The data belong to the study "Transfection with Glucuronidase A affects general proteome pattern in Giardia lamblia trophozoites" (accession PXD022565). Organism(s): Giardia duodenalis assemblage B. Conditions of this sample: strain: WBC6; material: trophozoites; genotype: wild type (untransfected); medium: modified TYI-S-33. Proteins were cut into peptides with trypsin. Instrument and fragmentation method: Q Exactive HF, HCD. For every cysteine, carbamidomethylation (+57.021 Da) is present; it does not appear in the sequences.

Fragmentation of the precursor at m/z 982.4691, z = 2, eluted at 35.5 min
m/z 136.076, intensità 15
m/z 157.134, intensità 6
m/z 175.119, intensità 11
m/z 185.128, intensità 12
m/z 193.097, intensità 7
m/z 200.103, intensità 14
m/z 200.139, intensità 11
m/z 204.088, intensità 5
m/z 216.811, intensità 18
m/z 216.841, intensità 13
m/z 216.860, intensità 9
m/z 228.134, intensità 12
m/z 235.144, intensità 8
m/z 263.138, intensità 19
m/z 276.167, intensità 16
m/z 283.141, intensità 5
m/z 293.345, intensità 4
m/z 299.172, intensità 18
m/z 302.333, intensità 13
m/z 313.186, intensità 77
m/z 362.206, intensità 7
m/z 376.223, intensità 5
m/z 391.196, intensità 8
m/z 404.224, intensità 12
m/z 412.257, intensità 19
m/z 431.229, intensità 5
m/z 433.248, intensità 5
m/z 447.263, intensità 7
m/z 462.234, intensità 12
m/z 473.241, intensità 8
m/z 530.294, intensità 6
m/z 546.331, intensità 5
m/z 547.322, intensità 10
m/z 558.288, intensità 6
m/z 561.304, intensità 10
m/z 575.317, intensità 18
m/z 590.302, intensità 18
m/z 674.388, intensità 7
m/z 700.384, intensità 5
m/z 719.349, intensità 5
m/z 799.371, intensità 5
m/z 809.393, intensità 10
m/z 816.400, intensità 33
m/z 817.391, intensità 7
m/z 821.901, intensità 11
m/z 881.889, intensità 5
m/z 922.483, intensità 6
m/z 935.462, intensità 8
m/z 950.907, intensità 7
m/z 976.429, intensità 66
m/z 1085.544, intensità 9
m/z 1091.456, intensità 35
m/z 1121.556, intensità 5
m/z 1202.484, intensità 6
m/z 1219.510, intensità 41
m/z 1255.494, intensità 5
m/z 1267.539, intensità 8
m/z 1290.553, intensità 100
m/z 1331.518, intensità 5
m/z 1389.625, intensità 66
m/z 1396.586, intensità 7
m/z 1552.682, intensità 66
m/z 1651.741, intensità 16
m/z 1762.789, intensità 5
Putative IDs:
1. IAQVYVAQDCPEWQTR [99%]
PTMs: only the fixed ones
Molecular formula: C86H130N24O27S
Monoisotopic mass: 1962.9258 Da
Explained intensity: 78%
Bond coverage: 14 of 15
Precursor neutral mass: 1962.924 Da
Residues the ladder does not order: I1-A2
Annotated peaks: imm(Y) 136.076 | a2 157.134 | y1 175.119 | b2 185.128 | AQ internal 200.103 | QV-CO internal 200.139 | QV internal 228.134 | VY-CO internal 235.144 | VY internal 263.138 | y2 276.167 | AQV internal 299.172 | b3 313.186 | VYV internal 362.206 | QVY internal 391.196 | y3 404.224 | b4 412.257 | AQVY internal 462.234 | a5 547.322 | b5-NH3 558.288 | b5 575.317 | y4 590.302 | b6 674.388 | y5 719.349 | y6-NH3 799.371 | y6 816.400 | y14-NH3(2+) 881.889 | y7 976.429 | y8 1091.456 | y9-NH3 1202.484 | y9 1219.510 | y10 1290.553 | y11 1389.625 | y12 1552.682 | y13 1651.741 | y14-NH3 1762.789